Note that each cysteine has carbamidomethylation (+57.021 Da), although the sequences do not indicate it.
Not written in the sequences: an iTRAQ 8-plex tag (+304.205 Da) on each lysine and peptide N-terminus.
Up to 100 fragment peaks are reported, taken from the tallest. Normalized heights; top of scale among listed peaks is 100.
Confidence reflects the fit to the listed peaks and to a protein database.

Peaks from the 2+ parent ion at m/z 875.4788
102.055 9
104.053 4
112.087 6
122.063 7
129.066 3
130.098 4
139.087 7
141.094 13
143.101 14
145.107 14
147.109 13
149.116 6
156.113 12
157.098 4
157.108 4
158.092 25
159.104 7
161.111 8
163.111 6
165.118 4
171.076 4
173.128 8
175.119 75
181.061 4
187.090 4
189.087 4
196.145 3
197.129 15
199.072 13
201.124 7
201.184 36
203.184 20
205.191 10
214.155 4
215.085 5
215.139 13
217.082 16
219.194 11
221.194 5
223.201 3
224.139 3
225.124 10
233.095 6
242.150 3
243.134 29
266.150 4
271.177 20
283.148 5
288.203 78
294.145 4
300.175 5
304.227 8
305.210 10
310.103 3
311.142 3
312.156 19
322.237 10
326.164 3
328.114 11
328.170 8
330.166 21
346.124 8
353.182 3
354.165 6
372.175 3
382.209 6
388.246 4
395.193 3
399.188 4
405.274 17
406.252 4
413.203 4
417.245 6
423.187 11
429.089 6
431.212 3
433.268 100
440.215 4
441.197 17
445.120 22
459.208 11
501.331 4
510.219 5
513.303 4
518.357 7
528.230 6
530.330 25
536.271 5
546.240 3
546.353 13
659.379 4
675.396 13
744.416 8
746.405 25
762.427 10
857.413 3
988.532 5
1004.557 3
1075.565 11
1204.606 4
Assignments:
102.055	immonium E
112.087	immonium R-NH3
157.108	y1-H2O
158.092	y1-NH3
173.128	internal-SL-CO
175.119	y1
189.087	internal-ES-CO
199.072	internal-ES-H2O
201.124	internal-SL
215.139	internal-IE-CO
217.082	internal-ES
225.124	internal-IE-H2O
243.134	internal-IE
271.177	y2-NH3
288.203	y2
305.210	cleaved tag
312.156	internal-IES-H2O
328.114	internal-ESE-H2O
330.166	internal-IES
346.124	internal-ESE
354.165	internal-ELE-H2O
372.175	internal-ELE
405.274	a1
417.245	y3
433.268	b1
459.208	internal-ESLE
513.303	y4-NH3
518.357	a2
530.330	y4
546.353	b2
659.379	y5
675.396	b3
744.416	b4-H2O
746.405	y6
762.427	b4
988.532	y8
1004.557	b6
1075.565	y9
1204.606	y10
Candidate: QIESLESELELR - firm
PTMs: only the fixed ones | Molecular formula: C68[13C]7H128N19[15N]O27 | Monoisotopic mass: 1748.9463 Da | Cleavages seen: 10 of 11 | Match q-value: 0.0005 | From protein: Kinesin family member 4A (Kif4a, E9PSJ3) | Residues: 820-831 | Measured neutral mass: 1748.943 Da | Order not fixed by the main ion series: L5-E6

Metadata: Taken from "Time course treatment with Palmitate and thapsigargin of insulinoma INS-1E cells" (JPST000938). The analysed material came from Rattus rattus. Recorded for this sample: material: INS-1E insulinoma cells; strain: INS-1E. Protease used: trypsin. Setup: LTQ Orbitrap Velos, HCD.